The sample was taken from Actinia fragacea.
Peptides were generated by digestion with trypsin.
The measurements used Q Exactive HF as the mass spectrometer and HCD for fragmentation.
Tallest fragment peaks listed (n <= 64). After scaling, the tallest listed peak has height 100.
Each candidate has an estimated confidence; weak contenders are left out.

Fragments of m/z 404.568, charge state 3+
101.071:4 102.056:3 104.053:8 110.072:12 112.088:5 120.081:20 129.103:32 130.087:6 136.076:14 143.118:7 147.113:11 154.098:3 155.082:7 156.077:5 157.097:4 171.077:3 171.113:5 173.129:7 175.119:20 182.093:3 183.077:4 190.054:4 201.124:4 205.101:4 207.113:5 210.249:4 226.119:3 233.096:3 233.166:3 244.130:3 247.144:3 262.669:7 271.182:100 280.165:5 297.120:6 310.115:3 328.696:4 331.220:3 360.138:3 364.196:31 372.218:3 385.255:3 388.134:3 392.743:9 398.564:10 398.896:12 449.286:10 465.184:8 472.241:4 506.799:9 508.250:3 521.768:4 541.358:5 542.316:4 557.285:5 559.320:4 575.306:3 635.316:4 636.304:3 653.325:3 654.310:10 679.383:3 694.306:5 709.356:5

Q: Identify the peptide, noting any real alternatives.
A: QADLKDPLRR
Probability: 0.99

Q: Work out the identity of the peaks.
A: {"y1+": 175.119, "y2+": 331.220, "y4+": 541.358, "y4++": 271.182, "y5++": 328.696, "y6++": 392.743, "y7++": 449.286, "y8++": 506.799, "y9++": 542.316, "y4-NH3++": 262.669, "b2-H2O+": 182.093, "b2-NH3+": 183.077, "b3-H2O+": 297.120, "b6-H2O+": 653.325, "b6-NH3+": 654.310, "a1+": 101.071, "prec-H2O+++": 398.564, "prec-NH3+++": 398.896, "int(KD)": 244.130, "int(DLKD)": 472.241, "imm(R-NH3)": 112.088}

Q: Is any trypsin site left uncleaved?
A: Yes; the enzyme missed 2, after K5 and R9.

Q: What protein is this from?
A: Catenin alpha-2-like (LOC116299831, A0A6P8IB19, Actinia tenebrosa), residues 201 to 210.

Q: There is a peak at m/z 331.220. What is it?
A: At m/z 331.220: y2+, corresponding to the last 2 residues (RR), charge 1+.

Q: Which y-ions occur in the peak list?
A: y1, y2, y4, y5, y6, y7, y8 and y9.